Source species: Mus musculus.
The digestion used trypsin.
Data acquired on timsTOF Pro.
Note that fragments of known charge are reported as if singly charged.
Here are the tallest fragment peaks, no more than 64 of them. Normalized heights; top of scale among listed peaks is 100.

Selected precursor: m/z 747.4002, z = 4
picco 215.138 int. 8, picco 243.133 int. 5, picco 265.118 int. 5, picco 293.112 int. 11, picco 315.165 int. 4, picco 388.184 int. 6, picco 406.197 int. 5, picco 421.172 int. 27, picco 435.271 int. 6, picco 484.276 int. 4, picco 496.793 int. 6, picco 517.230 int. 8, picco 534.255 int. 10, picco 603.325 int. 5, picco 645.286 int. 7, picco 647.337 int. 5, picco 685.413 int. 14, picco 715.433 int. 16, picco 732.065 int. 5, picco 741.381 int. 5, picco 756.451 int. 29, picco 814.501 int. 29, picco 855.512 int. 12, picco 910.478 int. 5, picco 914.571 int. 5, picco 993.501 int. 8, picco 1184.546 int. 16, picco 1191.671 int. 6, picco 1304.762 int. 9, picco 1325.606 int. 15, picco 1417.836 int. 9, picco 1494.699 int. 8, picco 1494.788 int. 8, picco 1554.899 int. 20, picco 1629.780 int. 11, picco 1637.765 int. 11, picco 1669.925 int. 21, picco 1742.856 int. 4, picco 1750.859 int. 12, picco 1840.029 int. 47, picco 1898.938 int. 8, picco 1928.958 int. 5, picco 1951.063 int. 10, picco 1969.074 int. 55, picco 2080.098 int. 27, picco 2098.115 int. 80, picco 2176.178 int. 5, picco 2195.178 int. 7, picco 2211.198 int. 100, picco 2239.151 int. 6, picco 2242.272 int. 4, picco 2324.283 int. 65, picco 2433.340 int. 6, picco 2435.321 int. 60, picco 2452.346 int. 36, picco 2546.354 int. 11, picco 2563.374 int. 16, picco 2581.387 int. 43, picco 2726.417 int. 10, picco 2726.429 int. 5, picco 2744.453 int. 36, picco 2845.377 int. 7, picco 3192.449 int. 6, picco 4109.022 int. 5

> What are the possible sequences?
EIYEQLLEEGIDHLLAQHVAHLFIR
Assignment confidence: 99%

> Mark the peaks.
a2 215.14 | b2 243.13 | YE-CO internal 265.12 | YE internal 293.11 | b3-H2O 388.18 | b3 406.20 | YEQ internal 421.17 | y3 435.27 | EQLL internal 484.28 | y8++ 496.79 | b4-H2O 517.23 | IYEQ internal 534.26 | b5-H2O 645.29 | y5 685.41 | y6 756.45 | y7 855.51 | y10 1191.67 | y11 1304.76 | y12 1417.84 | y13 1554.90 | y14 1669.93 | y16 1840.03 | y17-H2O 1951.06 | y17 1969.07 | y18-H2O 2080.10 | y18 2098.12 | y19 2211.20 | y20 2324.28 | y21-NH3 2435.32 | y21 2452.35 | y22-H2O 2563.37 | y22 2581.39 | y23-H2O 2726.43 | y23 2744.45

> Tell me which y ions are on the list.
y3, y5, y6, y7, y8, y10, y11, y12, y13, y14, y16, y17, y18, y19, y20, y21, y22 and y23.

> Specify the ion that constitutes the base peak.
It is y19 at m/z 2211.198: the last 19 residues (LEEGIDHLLAQHVAHLFIR), charge 1+.

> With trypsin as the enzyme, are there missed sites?
No missed sites.

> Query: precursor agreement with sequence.
Error +0.2 ppm vs. calculated m/z 747.4001.